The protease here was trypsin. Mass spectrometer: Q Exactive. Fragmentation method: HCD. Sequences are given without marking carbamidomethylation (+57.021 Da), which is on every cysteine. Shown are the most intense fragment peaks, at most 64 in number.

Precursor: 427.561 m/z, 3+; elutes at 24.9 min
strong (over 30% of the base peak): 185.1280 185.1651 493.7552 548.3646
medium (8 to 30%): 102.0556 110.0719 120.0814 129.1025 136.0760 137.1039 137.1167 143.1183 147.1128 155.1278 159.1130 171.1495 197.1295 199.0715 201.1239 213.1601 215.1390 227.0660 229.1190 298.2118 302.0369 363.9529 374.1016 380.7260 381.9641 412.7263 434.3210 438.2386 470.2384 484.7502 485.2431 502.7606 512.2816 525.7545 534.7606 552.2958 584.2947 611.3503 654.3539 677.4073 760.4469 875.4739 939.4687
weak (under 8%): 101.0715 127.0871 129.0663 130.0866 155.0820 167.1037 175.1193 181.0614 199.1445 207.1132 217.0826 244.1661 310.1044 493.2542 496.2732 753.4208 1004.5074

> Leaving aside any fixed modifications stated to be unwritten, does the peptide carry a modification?
Yes, this peptide carries oxidation on M5, a heavy SILAC label on K8 and a heavy SILAC label on R10.

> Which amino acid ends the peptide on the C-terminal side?
It is arginine (R).

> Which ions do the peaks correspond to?
185.1280 [y(1) +R(+10.01)], 298.2118 [y(2) +I], 434.3210 [y(3) +K(+8.01)], 548.3646 [y(4) +N], 677.4073 [y(5) +E], 412.7263 [y(6)²⁺ +M(+15.99)], 939.4687 [y(7) +D], 470.2384 [y(7)²⁺], 534.7606 [y(8)²⁺ +E], 584.2947 [y(9)²⁺ +V], 213.1601 [b(2) +LV], 760.4469 [y(6)-CH4SO], 380.7260 [y(6)-CH4SO²⁺], 875.4739 [y(7)-CH4SO], 438.2386 [y(7)-CH4SO²⁺], 502.7606 [y(8)-CH4SO²⁺], 525.7545 [y(8)-H2O²⁺], 552.2958 [y(9)-CH4SO²⁺], 185.1651 [a(2)], 102.0556 [immonium E]

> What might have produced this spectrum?
LVEDM(+15.99)ENK(+8.01)IR(+10.01) (almost certain, 99%)

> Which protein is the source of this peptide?
F-actin-capping protein subunit beta (CAPZB, P47756, Homo sapiens), residues 216 to 225.

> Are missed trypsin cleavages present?
None were missed.

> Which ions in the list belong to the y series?
y1, y2, y3, y4, y5, y6, y7, y8 and y9.